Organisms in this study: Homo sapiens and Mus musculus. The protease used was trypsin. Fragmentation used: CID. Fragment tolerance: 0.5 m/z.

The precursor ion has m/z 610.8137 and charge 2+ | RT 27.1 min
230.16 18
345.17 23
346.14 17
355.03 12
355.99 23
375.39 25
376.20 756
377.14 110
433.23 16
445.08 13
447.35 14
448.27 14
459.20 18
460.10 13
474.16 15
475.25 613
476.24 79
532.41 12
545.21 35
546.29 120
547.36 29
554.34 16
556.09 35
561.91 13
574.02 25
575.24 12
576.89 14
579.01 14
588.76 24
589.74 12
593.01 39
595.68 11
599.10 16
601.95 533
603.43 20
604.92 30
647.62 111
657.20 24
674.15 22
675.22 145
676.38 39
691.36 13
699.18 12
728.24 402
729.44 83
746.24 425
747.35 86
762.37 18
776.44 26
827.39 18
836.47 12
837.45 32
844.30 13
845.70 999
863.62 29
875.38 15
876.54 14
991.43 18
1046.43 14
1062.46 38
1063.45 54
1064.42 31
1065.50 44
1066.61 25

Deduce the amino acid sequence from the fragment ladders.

The precursor is at m/z 610.8137, its charge is 2+, and its neutral mass is 1219.613 Da.

y series, read from the C-terminus, beginning at water plus a proton (19.018):
y1 376.20: +357.18 = K(+229.16)
y2 475.25: +99.05 = V
y3 546.29: +71.04 = A
y4 647.62: +101.33 = T
y5 776.44: +128.82 = E
y6 863.62: +87.18 = S
The whole peptide (MH+) lies 357.00 above the last y ion, matching a mass that would fit K(+229.16)

b-ion ladder, read starting at the N-terminus, from a single proton (1.007):
b ion 574.02: +573.01 = a gap, not read here
b ion 675.22: +101.20 = T
b ion 746.24: +71.02 = A
From the final b ion to the whole peptide (MH+ minus water): 456.37 = perhaps K(+229.16) + V (order unknown)

Reading, N- to C-terminus: (357.00 Da)SETAVK[TMT6plex] (unresolved stretches are given as masses).

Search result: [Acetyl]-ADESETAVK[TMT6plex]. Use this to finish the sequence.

357.00: [Acetyl]-ADE, 357.117 by calculation
The whole peptide comes to 1219.614 Da, against 1219.613 measured.

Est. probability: 99%
Annotated peaks: 376.20 (y1); 475.25 (y2); 601.95 (parent-H2O^2); 746.24 (b7); 728.24 (b7-H2O); 675.22 (b6); 546.29 (y3); 647.62 (y4); 377.14 (y1 13C); 747.35 (b7 13C); 729.44 (b7-H2O 13C); 476.24 (y2 13C); 676.38 (b6 13C); 556.09 (b5-H2O); 863.62 (y6); 547.36 (y3 13C); 776.44 (y5); 574.02 (b5); 657.20 (b6-H2O)